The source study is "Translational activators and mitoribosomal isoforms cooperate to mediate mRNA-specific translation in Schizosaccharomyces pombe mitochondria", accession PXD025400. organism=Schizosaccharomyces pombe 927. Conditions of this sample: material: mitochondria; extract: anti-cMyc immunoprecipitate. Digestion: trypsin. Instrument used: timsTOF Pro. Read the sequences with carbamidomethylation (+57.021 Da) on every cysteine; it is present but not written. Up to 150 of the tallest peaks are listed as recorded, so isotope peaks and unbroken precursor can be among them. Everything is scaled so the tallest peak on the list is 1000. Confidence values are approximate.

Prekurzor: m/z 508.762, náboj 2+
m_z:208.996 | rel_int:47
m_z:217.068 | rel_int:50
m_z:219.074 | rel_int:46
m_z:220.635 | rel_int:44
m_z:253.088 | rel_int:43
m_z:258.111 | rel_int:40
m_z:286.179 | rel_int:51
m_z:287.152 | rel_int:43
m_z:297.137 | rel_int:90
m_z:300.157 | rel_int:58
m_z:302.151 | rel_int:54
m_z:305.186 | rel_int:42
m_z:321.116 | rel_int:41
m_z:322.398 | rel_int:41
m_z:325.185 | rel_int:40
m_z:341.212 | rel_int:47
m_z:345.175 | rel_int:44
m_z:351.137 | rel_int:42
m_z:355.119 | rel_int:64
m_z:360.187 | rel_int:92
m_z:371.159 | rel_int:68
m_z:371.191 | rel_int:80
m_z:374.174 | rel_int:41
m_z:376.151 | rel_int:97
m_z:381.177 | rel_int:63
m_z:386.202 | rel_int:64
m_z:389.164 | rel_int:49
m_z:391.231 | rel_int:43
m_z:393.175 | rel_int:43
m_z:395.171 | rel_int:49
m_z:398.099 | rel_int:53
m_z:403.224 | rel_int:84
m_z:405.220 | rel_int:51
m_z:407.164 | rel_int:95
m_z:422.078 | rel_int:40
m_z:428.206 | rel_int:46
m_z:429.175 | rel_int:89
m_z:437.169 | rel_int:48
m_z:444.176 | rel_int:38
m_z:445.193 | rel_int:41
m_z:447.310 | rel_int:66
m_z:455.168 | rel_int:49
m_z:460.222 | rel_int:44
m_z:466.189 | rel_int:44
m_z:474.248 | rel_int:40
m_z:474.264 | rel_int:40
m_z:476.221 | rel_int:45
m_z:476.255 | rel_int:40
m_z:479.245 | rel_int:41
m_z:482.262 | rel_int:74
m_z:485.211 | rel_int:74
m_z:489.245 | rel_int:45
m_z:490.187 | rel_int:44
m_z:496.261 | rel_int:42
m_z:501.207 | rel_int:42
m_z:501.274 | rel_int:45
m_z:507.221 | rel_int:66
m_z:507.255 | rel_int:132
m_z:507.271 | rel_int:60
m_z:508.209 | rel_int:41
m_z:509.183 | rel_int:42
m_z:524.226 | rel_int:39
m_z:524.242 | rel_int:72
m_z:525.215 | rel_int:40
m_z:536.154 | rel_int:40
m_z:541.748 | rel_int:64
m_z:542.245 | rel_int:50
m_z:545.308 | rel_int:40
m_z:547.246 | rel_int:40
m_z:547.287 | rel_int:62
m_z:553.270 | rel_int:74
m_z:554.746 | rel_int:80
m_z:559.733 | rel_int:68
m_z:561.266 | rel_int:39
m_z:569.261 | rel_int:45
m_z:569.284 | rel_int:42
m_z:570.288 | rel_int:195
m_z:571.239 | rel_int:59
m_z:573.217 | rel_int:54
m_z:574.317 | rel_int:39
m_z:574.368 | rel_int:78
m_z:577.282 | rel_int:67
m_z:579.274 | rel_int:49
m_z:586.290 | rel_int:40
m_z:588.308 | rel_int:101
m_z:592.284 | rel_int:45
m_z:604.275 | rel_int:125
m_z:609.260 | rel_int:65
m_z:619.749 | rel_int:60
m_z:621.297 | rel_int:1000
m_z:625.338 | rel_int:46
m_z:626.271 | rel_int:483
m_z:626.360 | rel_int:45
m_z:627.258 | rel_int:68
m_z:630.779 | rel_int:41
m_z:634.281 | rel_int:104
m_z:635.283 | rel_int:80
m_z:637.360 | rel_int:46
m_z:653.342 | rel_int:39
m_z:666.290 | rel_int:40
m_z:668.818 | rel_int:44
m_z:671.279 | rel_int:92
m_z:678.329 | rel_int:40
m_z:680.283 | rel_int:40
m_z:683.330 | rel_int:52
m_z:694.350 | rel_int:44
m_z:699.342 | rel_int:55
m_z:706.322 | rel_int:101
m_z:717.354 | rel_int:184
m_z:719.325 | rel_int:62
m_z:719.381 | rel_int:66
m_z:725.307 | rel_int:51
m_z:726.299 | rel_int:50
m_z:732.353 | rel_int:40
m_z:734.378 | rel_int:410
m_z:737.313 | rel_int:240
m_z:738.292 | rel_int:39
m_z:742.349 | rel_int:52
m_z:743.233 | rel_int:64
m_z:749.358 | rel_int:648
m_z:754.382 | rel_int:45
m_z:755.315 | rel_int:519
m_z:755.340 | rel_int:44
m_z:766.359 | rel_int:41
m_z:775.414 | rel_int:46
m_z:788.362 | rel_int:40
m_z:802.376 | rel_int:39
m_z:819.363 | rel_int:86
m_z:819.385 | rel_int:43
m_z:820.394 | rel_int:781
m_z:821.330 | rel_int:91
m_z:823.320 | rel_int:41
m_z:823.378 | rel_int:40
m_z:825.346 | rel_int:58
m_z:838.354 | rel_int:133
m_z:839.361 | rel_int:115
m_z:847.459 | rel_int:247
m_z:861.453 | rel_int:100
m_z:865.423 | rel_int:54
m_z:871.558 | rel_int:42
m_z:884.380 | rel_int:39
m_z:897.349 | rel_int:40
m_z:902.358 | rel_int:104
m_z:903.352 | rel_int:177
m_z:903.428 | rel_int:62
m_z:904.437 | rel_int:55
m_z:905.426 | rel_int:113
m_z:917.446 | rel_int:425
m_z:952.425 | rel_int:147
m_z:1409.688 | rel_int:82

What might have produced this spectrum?
VPAGAPEGYR
How sure: near certain, 99%

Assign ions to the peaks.
302.15 y5-18^2, 325.19 b4, 524.24 y4, 604.28 y5-17, 621.30 y5, 749.36 y7, 802.38 y8-18, 820.39 y8, 917.45 y9

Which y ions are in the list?
y4, y5, y7, y8 and y9.